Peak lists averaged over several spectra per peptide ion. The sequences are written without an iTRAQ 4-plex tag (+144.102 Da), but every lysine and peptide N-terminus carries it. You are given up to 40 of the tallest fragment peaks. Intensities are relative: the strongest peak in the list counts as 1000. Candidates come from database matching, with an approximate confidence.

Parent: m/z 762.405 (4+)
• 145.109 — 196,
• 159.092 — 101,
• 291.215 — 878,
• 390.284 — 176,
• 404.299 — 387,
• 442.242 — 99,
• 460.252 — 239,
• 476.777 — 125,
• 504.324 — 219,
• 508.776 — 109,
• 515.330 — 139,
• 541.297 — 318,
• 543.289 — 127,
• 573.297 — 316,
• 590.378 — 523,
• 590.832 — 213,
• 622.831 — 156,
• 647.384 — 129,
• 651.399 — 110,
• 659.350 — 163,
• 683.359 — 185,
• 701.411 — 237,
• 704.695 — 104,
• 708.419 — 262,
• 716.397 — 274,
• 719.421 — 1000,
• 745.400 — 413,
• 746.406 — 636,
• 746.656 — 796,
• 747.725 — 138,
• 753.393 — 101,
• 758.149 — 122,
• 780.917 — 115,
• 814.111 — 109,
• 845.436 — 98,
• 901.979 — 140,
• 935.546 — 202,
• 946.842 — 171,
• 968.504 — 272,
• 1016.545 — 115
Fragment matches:
  291.215 y1
  390.284 y2
  504.324 y3
  651.399 y4
  708.419 y5
  935.546 y7
  716.397 y12^2
  780.917 y13^2
  845.436 y14^2
  901.979 y15^2
  814.111 y19^3
  460.252 b3
  1016.545 b6
  508.776 b6^2
  573.297 b7^2
  622.831 b8^2
  704.695 b16^3
  442.242 b3-H2O
  543.289 b4-CH4SO
  746.406 prec-CH4SO^4
  758.149 prec-NH3^4
  145.109 whole tag
  746.656 prec-CH4SO^4 isotope
Call: SVEM[+15.9949]HKEVLEEARPGDNIGFNVK
Conf.: 0.99
Modifications: oxidation on M4; Formula: C124[13C]9H216N35[15N]3O41S; Bonds covered: 14 of 22

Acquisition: The origin of the sample is Plasmodium falciparum. Fragmentation was done with HCD.